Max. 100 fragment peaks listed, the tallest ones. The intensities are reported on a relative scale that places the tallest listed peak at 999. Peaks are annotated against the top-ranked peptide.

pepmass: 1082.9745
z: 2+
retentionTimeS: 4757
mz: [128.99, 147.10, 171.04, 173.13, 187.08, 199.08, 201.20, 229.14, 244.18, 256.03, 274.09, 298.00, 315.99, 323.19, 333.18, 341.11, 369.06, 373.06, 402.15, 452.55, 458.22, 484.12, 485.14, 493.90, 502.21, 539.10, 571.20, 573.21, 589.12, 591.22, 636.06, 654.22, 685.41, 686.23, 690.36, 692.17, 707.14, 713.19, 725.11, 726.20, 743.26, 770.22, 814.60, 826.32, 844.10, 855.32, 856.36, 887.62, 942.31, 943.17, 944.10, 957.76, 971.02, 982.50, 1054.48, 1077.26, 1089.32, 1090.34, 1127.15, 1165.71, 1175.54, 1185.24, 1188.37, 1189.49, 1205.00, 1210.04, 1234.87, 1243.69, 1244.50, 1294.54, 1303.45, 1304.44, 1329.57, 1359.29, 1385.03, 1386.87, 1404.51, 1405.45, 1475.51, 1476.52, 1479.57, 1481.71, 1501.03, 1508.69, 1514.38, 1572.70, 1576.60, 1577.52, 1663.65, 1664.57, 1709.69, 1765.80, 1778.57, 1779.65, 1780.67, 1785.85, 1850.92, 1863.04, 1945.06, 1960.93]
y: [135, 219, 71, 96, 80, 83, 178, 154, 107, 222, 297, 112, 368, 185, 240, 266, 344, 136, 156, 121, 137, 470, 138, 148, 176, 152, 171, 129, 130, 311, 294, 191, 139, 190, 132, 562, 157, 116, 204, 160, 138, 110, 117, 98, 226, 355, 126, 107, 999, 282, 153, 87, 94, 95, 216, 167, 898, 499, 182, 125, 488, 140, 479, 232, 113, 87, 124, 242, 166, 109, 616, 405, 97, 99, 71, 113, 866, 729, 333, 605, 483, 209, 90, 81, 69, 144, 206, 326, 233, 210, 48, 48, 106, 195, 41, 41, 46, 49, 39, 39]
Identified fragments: 147.10 -> y1+ +K, 333.18 -> y3+ +GE, 591.22 -> y5+ +EE, 692.17 -> y6+ +T, 855.32 -> y7+ +Y, 942.31 -> y8+ +S, 1089.32 -> y9+ +F, 1188.37 -> y10+ +V, 1303.45 -> y11+ +D, 1404.51 -> y12+ +T, 1475.51 -> y13+ +A, 1576.60 -> y14+ +T, 1663.65 -> y15+ +S, 1778.57 -> y16+ +D, 187.08 -> b2+ +EG, 274.09 -> b3+ +S, 502.21 -> b5+ +LD, 589.12 -> b6+ +S, 128.99 -> y1-H2O+, 573.21 -> y5-H2O+, 1960.93 -> y18-H2O+, 256.03 -> b3-H2O+, 369.06 -> b4-H2O+, 484.12 -> b5-H2O+, 571.20 -> b6-H2O+, 743.26 -> b8-H2O+, 485.14 -> b5-H2O+ isotope, 856.36 -> y7+ isotope, 943.17 -> y8+ isotope, 1090.34 -> y9+ isotope, 1189.49 -> y10+ isotope, 1304.44 -> y11+ isotope, 1405.45 -> y12+ isotope, 1664.57 -> y15+ isotope
ID: EGSLDSTATDVFSYTEEGEK (confidence 0.99)
Mods: none
Formula: C91H137N21O40
Precursor error: +0.6 ppm
Intensity explained: 53%
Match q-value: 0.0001
Precursor neutral mass: 2163.934 Da
Stretches of unproven order: E1-G2, G18-E19

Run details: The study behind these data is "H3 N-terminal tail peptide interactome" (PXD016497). Sample organism: Xenopus laevis. Sample conditions: material: egg extract; extract: biotinylated H3.3 N-terminal tail peptide pull-down, streptavidin beads. The peptides result from digestion with trypsin. Fragment spectra were generated by HCD and measured on Orbitrap Fusion. The fragment scans are low resolution (about ±0.5 m/z).